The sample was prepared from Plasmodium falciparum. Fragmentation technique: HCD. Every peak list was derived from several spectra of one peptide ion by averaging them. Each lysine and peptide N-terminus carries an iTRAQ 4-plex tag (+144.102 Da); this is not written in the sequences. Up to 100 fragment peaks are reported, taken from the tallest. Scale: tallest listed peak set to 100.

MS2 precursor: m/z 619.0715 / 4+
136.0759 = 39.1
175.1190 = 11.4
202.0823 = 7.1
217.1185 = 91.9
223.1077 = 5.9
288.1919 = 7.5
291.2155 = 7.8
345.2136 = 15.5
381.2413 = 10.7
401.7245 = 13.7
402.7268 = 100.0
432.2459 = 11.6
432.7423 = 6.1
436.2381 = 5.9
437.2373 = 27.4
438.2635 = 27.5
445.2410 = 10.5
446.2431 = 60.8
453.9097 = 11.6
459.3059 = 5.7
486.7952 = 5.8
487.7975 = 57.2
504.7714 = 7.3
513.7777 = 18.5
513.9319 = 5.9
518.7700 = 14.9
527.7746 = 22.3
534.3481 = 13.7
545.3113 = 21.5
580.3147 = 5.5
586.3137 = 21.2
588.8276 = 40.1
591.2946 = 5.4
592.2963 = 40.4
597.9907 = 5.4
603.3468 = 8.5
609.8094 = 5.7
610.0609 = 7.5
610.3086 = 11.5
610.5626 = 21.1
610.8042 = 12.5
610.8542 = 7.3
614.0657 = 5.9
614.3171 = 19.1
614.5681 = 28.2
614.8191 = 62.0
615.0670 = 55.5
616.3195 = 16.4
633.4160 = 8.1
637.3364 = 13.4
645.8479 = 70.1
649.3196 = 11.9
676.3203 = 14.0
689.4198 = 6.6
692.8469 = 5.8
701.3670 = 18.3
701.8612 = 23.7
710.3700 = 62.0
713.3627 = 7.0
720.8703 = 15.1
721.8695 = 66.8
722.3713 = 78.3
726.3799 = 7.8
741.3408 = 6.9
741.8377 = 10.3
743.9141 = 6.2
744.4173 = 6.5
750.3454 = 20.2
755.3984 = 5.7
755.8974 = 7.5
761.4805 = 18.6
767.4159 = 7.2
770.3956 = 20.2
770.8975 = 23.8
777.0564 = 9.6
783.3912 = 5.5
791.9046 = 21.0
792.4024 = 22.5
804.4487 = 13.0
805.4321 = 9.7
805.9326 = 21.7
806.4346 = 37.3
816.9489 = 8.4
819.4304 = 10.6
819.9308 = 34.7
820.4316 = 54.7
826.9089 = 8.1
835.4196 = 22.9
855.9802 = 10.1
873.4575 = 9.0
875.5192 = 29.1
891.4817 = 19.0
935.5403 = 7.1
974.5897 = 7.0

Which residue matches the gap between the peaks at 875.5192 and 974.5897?
The residue matching the gap of 99.0705 is valine (V), residue mass 99.0684.

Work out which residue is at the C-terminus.
Arginine [R].

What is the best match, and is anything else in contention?
KASNDSYENSDVNGAVSKR (0.99)

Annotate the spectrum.
y1 at 175.1190, y3 at 534.3481, y4 at 633.4160, y6 at 761.4805, y6++ at 381.2413, y7 at 875.5192, y7++ at 438.2635, y8 at 974.5897, y8++ at 487.7975, y9++ at 545.3113, y10++ at 588.8276, y11++ at 645.8479, y12++ at 710.3700, y13++ at 791.9046, y14++ at 835.4196, b3++ at 288.1919, b4 at 689.4198, b4++ at 345.2136, b5 at 804.4487, b5++ at 402.7268, b6 at 891.4817, b6++ at 446.2431, b7++ at 527.7746, b8++ at 592.2963, b9++ at 649.3196, b11++ at 750.3454, y10-NH3++ at 580.3147, y11-NH3++ at 637.3364, y12-H2O++ at 701.3670, y12-NH3++ at 701.8612, y13-NH3++ at 783.3912, y14-NH3++ at 826.9089, b6-H2O++ at 437.2373, b7-H2O++ at 518.7700, b11-H2O++ at 741.3408, b11-NH3++ at 741.8377, parent-H2O++++ at 614.5681, parent-NH3++++ at 614.8191, internal SN at 202.0823, internal VSK at 459.3059, immonium Y at 136.0759, parent-NH3++++ M+1 at 615.0670, y13++ M+1 at 792.4024

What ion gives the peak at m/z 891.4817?
The identity of the m/z 891.4817 peak is b6: the first 6 residues (KASNDS), charge 1+.